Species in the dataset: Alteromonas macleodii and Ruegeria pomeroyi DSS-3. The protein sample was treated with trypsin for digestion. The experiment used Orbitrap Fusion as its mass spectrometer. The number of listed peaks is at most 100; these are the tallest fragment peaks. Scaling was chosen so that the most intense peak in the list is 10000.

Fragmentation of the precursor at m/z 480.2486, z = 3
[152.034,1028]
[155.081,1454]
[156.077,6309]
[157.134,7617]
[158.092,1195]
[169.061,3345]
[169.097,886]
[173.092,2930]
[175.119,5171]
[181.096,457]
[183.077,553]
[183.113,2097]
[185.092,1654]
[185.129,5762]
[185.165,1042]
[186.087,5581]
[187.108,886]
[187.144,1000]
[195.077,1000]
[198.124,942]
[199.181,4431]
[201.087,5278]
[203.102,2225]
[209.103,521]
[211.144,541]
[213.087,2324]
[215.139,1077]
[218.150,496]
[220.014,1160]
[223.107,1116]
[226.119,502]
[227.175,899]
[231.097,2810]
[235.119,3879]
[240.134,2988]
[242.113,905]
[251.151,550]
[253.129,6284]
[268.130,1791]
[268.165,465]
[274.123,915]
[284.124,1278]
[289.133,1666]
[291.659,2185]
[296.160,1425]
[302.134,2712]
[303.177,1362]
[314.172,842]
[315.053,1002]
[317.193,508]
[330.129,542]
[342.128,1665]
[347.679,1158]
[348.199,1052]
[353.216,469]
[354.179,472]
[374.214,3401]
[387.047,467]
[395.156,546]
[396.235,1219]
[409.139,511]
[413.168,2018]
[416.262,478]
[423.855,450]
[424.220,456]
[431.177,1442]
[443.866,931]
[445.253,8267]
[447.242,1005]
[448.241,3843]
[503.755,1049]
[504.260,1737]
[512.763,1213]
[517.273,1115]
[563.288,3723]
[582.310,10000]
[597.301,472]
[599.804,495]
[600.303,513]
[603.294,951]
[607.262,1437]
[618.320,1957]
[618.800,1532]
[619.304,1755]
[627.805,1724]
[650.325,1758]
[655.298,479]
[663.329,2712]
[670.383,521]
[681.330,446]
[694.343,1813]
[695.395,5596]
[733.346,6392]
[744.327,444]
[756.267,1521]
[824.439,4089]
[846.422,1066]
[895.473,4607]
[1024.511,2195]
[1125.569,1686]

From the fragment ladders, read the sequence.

Charge 3+ and m/z 480.2486 put the neutral mass of the precursor at 1437.724 Da.

y series, C-terminal residue first, counted from water plus a proton (19.018):
y1 175.119: +156.101 = R
y2 303.177: +128.058 = Q
y3 374.214: +71.037 = A
y4 445.253: +71.039 = A
y5 582.310: +137.057 = H
y6 695.395: +113.085 = L/I
y7 824.439: +129.044 = E
y8 895.473: +71.034 = A
y9 1024.511: +129.038 = E
y10 1125.569: +101.058 = T
Gap between the last y ion and the whole peptide (MH+): 313.16 = a gap, left open

b ions in order from the N-terminus, measured from a proton (1.007):
b2 185.129: +184.122 = a gap consistent with A + L/I
b3 314.172: +129.043 = E

Reading, N- to C-terminus: (184.122 Da)ETEAELHAAQR (unresolved stretches are given as masses). Leu and Ile weigh the same, so both are written L.

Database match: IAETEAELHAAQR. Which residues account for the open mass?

184.122 = IA (calculated 184.121)
Peptide mass: 1437.721 Da (calculated).

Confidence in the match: 99%
Fragment assignments: {"175.119": "y1 +R", "303.177": "y2 +Q", "374.214": "y3 +A", "445.253": "y4 +A", "582.310": "y5 +H", "291.659": "y5^2", "695.395": "y6 +L", "348.199": "y6^2", "824.439": "y7 +E", "895.473": "y8 +A", "448.241": "y8^2", "1024.511": "y9 +E", "512.763": "y9^2", "1125.569": "y10 +T", "563.288": "y10^2", "627.805": "y11^2 +E", "663.329": "y12^2 +A", "185.129": "b2 +IA", "314.172": "b3 +E", "158.092": "y1-NH3", "503.755": "y9-H2O^2", "618.800": "y11-H2O^2", "296.160": "b3-H2O", "157.134": "a2", "173.092": "AE-CO internal", "183.077": "AE-H2O internal", "201.087": "AE internal", "203.102": "ET-CO internal", "209.103": "HA internal", "213.087": "ET-H2O internal", "231.097": "ET internal", "251.151": "LH internal", "284.124": "AET-H2O internal", "302.134": "AET internal", "330.129": "EAE internal", "431.177": "AETE internal", "619.304": "y11-H2O^2 isotope"}